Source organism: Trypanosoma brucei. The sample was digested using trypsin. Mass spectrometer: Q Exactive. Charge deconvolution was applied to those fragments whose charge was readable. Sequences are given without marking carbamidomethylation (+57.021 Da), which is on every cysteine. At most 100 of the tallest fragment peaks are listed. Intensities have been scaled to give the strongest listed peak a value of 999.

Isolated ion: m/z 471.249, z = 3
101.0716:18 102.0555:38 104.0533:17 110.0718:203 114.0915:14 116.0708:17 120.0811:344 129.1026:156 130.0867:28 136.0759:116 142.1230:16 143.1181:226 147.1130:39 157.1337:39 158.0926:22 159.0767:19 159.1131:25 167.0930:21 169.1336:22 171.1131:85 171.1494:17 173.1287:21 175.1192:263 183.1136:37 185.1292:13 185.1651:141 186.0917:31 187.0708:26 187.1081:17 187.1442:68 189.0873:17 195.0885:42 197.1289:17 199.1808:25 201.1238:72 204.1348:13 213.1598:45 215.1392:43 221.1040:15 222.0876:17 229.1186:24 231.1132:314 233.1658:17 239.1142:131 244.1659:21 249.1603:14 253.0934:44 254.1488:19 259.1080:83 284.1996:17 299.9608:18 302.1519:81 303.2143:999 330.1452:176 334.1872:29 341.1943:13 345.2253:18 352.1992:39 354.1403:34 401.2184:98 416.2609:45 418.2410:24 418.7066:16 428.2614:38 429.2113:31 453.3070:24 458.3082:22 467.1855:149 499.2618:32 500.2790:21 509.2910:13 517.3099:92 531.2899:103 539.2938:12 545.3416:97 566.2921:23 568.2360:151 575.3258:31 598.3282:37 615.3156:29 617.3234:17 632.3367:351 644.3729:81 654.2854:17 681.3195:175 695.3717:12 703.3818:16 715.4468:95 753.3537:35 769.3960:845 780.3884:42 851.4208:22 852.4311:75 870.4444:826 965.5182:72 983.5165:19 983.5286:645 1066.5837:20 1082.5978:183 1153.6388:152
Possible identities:
1. (-17.03)-QFAVITHDVDKR (confidence 99%)
PTMs: cyclisation to pyroglutamate on the N-terminus | Molecular formula: C63H98N18O19 | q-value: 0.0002 | From protein: Proteasome regulatory non-ATP-ase subunit 2 (Tb11.01.0960, Q384A6) | Protein positions: 919-930 | Taxon: Trypanosoma brucei
Assignments:
y1	175.1192
y2	303.2143
y3	418.2410
y4	517.3099
y5	632.3367
y6	769.3960
y7	870.4444
y8	983.5286
y9	1082.5978
y10	1153.6388
b2	259.1080
b3	330.1452
b4	429.2113
y1-17	158.0926
y3-17	401.2184
y4-17	500.2790
y5-17	615.3156
y7-18	852.4311
y8-18	965.5182
a2	231.1132
a3	302.1519
int AV-28	143.1181
int AV	171.1131
int VI-28	185.1651
int IT-28	187.1442
int IT-18	197.1289
int VI	213.1598
int IT	215.1392
int TH-18	221.1040
int TH	239.1142
int HD	253.0934
int AVI	284.1996
int ITH-18	334.1872
int ITH	352.1992
int THD	354.1403
int HDVD	467.1855
imm(Q)	101.0716
imm(H)	110.0718
imm(F)	120.0811